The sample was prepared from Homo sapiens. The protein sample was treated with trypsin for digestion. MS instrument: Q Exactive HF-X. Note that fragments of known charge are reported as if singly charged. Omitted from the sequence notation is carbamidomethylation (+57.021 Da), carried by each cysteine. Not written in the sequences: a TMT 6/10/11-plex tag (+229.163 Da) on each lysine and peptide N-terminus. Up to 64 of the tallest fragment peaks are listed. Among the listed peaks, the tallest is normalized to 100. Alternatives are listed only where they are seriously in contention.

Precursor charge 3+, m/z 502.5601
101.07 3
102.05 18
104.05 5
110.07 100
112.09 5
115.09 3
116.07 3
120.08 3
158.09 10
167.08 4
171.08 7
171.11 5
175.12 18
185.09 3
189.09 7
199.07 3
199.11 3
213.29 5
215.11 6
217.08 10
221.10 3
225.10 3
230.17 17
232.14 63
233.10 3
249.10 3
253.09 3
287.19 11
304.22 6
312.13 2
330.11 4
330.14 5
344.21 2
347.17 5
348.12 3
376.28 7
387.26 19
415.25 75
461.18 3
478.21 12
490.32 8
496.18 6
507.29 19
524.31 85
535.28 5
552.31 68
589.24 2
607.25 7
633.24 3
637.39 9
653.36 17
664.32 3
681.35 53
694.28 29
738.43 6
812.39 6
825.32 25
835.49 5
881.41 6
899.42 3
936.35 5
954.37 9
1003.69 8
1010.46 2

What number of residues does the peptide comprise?
11 residues long.

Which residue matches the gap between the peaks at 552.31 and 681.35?
The gap comes to 129.04. The residue that fits is glutamate (E), residue mass 129.04.

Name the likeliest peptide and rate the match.
GQHEMSEMDGR
Probability: 0.99
Other possibilities: none found

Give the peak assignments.
101.07 is Imm-Q | 102.05 is Imm-E | 104.05 is Imm-M | 110.07 is Imm-H | 112.09 is Imm-R-NH3 | 158.09 is y1-NH3+ | 175.12 is y1+ | 189.09 is int(SE-CO) | 199.07 is int(SE-H2O) | 215.11 is y2-NH3+ | 217.08 is int(SE) | 230.17 is whole tag | 232.14 is y2+ | 287.19 is b1+ | 330.11 is int(EMS-H2O) | 330.14 is y3-NH3+ | 347.17 is y3+ | 348.12 is int(EMS) | 387.26 is a2+ | 415.25 is b2+ | 461.18 is y4-NH3+ | 478.21 is y4+ | 524.31 is a3+ | 535.28 is b3-NH3+ | 552.31 is b3+ | 589.24 is y5-H2O+ | 607.25 is y5+ | 653.36 is a4+ | 664.32 is b4-NH3+ | 681.35 is b4+ | 694.28 is y6+ | 812.39 is b5+ | 825.32 is y7+ | 881.41 is b6-H2O+ | 899.42 is b6+ | 936.35 is y8-H2O+ | 954.37 is y8+ | 1010.46 is b7-H2O+

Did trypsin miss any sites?
No missed cleavages.

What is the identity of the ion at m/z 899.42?
The ion b6+ accounts for m/z 899.42: the first 6 residues (GQHEMS), charge 1+.

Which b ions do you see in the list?
b1, b2, b3, b4, b5 and b6.